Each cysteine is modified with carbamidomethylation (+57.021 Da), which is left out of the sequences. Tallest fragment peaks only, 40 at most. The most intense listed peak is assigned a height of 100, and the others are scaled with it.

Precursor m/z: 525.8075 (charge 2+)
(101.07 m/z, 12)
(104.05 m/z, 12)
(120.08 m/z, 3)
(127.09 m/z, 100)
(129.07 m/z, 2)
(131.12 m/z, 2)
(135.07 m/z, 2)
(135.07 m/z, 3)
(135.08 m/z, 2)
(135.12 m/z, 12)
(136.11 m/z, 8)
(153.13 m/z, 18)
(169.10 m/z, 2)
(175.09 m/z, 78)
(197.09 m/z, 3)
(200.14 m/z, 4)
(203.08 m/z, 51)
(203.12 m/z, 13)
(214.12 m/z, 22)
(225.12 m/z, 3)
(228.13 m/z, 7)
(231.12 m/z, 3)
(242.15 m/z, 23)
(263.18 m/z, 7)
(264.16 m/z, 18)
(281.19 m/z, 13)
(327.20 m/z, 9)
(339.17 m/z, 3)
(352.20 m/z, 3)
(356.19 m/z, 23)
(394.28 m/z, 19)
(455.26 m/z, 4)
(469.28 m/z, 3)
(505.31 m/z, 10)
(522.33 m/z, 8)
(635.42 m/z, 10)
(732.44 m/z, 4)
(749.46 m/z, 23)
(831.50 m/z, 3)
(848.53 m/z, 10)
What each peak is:
101.07: immonium Q
104.05: immonium M
135.12: y1-H2O
136.11: y1-NH3
153.13: y1
175.09: a2
200.14: internal-NL-CO
203.08: b2
203.12: internal-MV-CO
214.12: internal-VN
228.13: internal-NL
231.12: internal-MV
242.15: internal-LQ
263.18: y2-H2O
264.16: y2-NH3
281.19: y2
327.20: internal-VNL
356.19: internal-NLQ
394.28: y3
455.26: internal-VNLQ
469.28: internal-NLQI
505.31: y4-NH3
522.33: y4
635.42: y5
732.44: y6-NH3
749.46: y6
831.50: y7-NH3
848.53: y7
Rank 1: AMVNLQIQK(+6)
Confidence: confident
Chemical formula: C39[13C]6H81N13O13S
Calculated mass: 1049.5999 Da
Intensity explained: 77%
Bond coverage: 7 of 8
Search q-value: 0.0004
From protein: CDGSH iron-sulfur domain-containing protein 1 (Cisd1, Q91WS0)
Location: 43-51

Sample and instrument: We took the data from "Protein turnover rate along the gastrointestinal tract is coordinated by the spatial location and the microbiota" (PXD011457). The sample under study is from Mus musculus. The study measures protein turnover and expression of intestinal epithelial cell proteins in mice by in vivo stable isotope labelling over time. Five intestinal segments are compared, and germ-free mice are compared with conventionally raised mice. Sample conditions: treatment: germ-free. The sample was digested using trypsin. Dissociation method: HCD.